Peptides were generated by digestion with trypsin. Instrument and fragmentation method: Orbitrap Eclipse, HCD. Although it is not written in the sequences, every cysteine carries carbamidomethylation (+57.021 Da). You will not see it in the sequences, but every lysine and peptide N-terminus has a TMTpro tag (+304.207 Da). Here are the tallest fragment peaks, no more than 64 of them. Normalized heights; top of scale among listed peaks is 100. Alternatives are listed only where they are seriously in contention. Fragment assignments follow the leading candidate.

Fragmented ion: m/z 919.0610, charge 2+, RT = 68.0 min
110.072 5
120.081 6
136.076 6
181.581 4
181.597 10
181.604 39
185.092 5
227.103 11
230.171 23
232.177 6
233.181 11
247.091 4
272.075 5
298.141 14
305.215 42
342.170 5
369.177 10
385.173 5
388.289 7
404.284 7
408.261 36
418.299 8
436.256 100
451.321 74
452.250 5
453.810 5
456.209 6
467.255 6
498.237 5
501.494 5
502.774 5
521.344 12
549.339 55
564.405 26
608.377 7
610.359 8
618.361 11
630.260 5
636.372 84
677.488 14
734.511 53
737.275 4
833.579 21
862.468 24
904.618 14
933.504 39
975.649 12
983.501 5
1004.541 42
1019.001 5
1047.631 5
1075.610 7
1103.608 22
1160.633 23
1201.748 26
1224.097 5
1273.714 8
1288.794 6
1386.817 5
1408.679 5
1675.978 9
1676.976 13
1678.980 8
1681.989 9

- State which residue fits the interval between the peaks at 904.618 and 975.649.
  The gap equals 71.031 and corresponds to alanine (A), which has a residue mass of 71.037.

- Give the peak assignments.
  internal SP (185.092); internal PE (227.103); internal PEA (298.141); tag ion (305.215); internal PEAA (369.177); internal SPEA (385.173); a(1) (408.261); b(1) (436.256); y(1) (451.321); a(2) (521.344); b(2) (549.339); y(2) (564.405); a(3) (608.377); b(3)-H2O (618.361); b(3) (636.372); y(3) (677.488); y(4) (734.511); y(5) (833.579); b(5) (862.468); y(6) (904.618); b(6) (933.504); y(7) (975.649); b(7) (1004.541); a(8) (1075.610); b(8) (1103.608); b(9) (1160.633); y(9) (1201.748); b(10) (1273.714)

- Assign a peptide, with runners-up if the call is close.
  MLSPEAAVGLLK
Est. probability: 99%

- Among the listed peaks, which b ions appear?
  b1, b2, b3, b5, b6, b7, b8, b9 and b10.

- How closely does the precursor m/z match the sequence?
  The error is +1.9 ppm relative to the theoretical m/z of 919.0593.

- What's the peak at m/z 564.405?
  For m/z 564.405, the assignment is y(2): the last 2 residues (LK), charge 1+.

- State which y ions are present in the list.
  y1, y2, y3, y4, y5, y6, y7 and y9.